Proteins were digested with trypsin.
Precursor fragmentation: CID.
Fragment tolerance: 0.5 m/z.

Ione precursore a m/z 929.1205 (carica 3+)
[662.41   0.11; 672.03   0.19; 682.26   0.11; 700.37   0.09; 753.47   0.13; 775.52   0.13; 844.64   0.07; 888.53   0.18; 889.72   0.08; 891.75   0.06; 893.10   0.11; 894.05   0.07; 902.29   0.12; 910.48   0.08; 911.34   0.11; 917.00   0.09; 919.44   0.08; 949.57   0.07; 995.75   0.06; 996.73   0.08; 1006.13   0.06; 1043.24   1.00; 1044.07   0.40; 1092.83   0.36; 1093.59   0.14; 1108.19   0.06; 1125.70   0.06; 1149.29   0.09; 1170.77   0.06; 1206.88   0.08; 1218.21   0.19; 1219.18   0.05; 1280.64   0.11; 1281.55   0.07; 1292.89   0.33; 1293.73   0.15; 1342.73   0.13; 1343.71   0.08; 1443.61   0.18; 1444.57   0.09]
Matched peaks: 662.41 [y6], 775.52 [y7], 888.53 [y8], 1342.73 [y12], 672.03 [y12^2], 753.47 [y13^2], 919.44 [y16^2], 1043.24 [y18^2], 1108.19 [y19^2], 700.37 [b7], 1280.64 [b12], 1443.61 [b13], 893.10 [b16^2], 949.57 [b17^2], 1006.13 [b18^2], 1170.77 [b21^2], 910.48 [y16-18^2], 682.26 [b7-18], 1218.21 [b22-18^2], 889.72 [y8 iso1], 1281.55 [b12 iso1], 1343.71 [y12 iso1], 1444.57 [b13 iso1]
Putative IDs:
1. SEGPSLEFTC[Carbamidomethyl]TAYPDEILIDTLSVK 90%
Modified residues: carbamidomethylation on C10; Elemental formula: C123H193N27O44S; Theoretical neutral mass: 2784.3415 Da; Mass error: -0.7 ppm; Share of listed intensity explained: 59%; Cleavages seen: 10 of 24; Neutral mass: 2784.340 Da